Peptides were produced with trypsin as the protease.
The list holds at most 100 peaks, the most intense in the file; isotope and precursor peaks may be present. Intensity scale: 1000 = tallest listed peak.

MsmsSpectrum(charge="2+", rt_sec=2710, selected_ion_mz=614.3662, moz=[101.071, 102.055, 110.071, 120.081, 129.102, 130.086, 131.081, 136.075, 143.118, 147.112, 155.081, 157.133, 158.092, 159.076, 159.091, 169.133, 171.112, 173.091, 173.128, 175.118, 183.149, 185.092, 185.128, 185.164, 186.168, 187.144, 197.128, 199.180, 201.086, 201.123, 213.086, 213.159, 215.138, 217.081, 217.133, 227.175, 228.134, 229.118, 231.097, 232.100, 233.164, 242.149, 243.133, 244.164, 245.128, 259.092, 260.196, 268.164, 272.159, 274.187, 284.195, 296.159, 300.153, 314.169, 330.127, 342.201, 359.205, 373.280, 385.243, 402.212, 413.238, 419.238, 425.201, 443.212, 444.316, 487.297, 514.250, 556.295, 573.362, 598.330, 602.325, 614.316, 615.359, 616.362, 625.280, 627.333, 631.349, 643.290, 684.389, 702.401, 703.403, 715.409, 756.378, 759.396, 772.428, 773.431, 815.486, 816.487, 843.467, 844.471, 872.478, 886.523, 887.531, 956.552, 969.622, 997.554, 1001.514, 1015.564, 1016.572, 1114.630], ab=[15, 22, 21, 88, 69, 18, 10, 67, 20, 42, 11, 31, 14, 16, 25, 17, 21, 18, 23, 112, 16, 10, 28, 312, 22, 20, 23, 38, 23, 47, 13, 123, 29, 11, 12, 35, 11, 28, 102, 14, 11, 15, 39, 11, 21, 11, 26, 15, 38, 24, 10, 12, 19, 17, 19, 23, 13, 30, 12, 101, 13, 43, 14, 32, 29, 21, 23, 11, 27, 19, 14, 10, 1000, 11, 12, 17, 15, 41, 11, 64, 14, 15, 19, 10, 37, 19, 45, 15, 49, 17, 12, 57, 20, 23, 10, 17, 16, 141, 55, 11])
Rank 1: LVEAIEEALLK
Estimated confidence: high
PTMs: none | Cleavages seen: 10 of 10 | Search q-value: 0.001
Marked peaks:
* 102.055 = immonium E
* 129.102 = y1-H2O
* 130.086 = y1-NH3
* 147.112 = y1
* 185.164 = a2
* 186.168 = a2 isotope
* 213.159 = b2
* 260.196 = y2
* 296.159 = int(EAI-H2O)
* 300.153 = int(VEA)
* 314.169 = int(EAI)
* 330.127 = int(EEA)
* 342.201 = b3
* 373.280 = y3
* 385.243 = a4
* 413.238 = b4
* 443.212 = int(EAIE)
* 444.316 = y4
* 573.362 = y5
* 684.389 = y6-H2O
* 702.401 = y6
* 703.403 = y6 isotope
* 815.486 = y7
* 816.487 = y7 isotope
* 886.523 = y8
* 887.531 = y8 isotope
* 997.554 = y9-H2O
* 1015.564 = y9
* 1016.572 = y9 isotope
* 1114.630 = y10